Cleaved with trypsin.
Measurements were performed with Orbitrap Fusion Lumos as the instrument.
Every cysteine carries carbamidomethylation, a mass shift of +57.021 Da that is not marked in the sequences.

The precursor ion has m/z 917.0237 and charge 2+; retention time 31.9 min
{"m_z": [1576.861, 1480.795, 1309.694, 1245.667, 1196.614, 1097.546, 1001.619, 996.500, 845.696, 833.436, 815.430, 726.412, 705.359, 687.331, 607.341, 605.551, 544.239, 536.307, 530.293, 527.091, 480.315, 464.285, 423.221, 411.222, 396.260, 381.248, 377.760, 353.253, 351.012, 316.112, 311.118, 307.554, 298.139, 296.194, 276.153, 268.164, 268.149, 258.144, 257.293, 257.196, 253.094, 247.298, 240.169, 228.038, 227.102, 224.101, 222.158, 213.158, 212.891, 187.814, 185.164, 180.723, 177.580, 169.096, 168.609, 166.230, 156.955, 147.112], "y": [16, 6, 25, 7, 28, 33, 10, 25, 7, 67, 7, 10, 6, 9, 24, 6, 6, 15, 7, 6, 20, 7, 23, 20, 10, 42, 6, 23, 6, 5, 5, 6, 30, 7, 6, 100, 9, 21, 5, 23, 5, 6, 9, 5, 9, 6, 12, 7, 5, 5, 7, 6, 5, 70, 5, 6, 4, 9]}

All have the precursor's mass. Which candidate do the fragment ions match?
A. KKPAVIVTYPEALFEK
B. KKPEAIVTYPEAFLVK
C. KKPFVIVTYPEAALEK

Result: A, KKPAVIVTYPEALFEK. In terms of matched b and y ions, the counts are 12 for A, 3 for B and 4 for C.

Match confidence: high, 99%
Ions assigned: 147.112 y1; 240.169 b2-NH3; 257.196 b2; 258.144 y2-H2O; 268.164 internal PAV; 276.153 y2; 298.139 internal PEA; 381.248 internal PAVI; 396.260 internal KPAV; 411.222 internal PEAL; 423.221 y3; 480.315 internal PAVIV; 536.307 y4; 607.341 y5; 687.331 internal PEALFE; 815.430 y7-H2O; 833.436 y7; 996.500 y8; 1097.546 y9; 1196.614 y10; 1309.694 y11; 1576.861 y14